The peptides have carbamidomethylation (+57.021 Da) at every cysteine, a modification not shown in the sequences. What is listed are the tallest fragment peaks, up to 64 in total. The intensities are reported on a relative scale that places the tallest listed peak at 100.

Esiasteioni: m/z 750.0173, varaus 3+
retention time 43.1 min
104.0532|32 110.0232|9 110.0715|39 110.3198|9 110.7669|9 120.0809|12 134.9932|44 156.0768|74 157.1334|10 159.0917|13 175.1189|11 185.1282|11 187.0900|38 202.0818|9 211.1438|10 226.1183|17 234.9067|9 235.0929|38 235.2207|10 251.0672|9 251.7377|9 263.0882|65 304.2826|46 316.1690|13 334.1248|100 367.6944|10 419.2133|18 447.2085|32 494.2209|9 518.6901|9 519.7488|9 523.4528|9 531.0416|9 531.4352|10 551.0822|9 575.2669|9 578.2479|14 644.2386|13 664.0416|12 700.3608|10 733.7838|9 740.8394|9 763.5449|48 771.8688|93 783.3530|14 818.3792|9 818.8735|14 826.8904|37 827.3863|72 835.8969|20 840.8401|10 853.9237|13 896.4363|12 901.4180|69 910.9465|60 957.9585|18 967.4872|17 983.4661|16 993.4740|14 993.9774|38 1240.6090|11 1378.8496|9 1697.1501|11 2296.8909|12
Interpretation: MMALMQGGSTGSLSLHNTFQH (confidence 99%)
Modifications: none | Formula: C94H150N28O30S3 | Monoisotopic mass: 2247.0235 Da | Matched intensity: 58% | Backbone bonds with an ion: 10 of 20
What each peak is:
156.0768 → y1 +H
783.3530 → y6
896.4363 → y7 +L
983.4661 → y8 +S
1240.6090 → y11 +GSL
771.8688 → y15^2+
835.8969 → y16^2+ +Q
901.4180 → y17^2+ +M
957.9585 → y18^2+ +L
993.4740 → y19^2+ +A
263.0882 → b2 +MM
334.1248 → b3 +A
447.2085 → b4 +L
578.2479 → b5 +M
826.8904 → y16-H2O^2+
827.3863 → y16-NH3^2+
235.0929 → a2
419.2133 → a4
157.1334 → internal AL-CO
185.1282 → internal AL
202.0818 → internal GGS
316.1690 → internal MAL
104.0532 → imm(M)
110.0715 → imm(H)
120.0809 → imm(F)

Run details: Species sampled: Homo sapiens. Experimental condition: strain: U2OS; material: cells; extract: SUMO-modified peptides enriched; method: Q Exactive HF, fractionated; fraction: fraction 0. MS/MS fragmentation: HCD.